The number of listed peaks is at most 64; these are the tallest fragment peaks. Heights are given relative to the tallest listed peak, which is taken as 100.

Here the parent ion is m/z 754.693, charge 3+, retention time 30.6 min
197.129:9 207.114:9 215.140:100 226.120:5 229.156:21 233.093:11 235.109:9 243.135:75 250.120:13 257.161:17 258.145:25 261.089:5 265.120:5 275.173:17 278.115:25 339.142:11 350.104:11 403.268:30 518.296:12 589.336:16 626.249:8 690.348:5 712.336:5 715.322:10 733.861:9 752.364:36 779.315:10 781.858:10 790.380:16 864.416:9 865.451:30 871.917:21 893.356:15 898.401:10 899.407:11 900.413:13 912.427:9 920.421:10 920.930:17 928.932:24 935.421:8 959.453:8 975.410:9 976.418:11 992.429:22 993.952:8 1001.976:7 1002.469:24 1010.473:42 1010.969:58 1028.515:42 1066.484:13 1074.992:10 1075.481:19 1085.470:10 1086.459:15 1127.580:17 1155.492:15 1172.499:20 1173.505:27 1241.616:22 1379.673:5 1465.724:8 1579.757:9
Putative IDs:
1) LEYNYNSHNVYIM[Dioxidation]ADKQK [strong, 90%]
Modifications: dioxidation on M13
Monoisotopic mass: 2261.0423 Da
Share of listed intensity explained: 64%
Bond coverage: 15 of 17
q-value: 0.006
From protein: Green fluorescent protein (GFP, P42212)
Protein's organism: Aequorea victoria
Residues whose order the peaks leave open: S7-H8, Q17-K18
Ion assignments: y2 at 275.173, y3 at 403.268, y4 at 518.296, y5 at 589.336, y6 at 752.364, y7 at 865.451, y8 at 1028.515, y9 at 1127.580, y10 at 1241.616, y12 at 1465.724, y13 at 1579.757, y13++ at 790.380, y14++ at 871.917, y15++ at 928.932, y16++ at 1010.473, y17++ at 1074.992, b2 at 243.135, y2-H2O at 257.161, y2-NH3 at 258.145, y15-NH3++ at 920.421, y17-NH3++ at 1066.484, a2 at 215.140, int YN-CO at 250.120, int YN at 278.115, int NSH at 339.142, int M[Dioxidation]AD at 350.104, y15-NH3++ 13C at 920.930, y16++ 13C at 1010.969

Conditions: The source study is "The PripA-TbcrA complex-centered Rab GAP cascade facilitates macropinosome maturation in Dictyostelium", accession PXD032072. The analysed material came from Dictyostelium discoideum. The digest was prepared with trypsin. Instrument used: Q Exactive. Fragmentation used: HCD.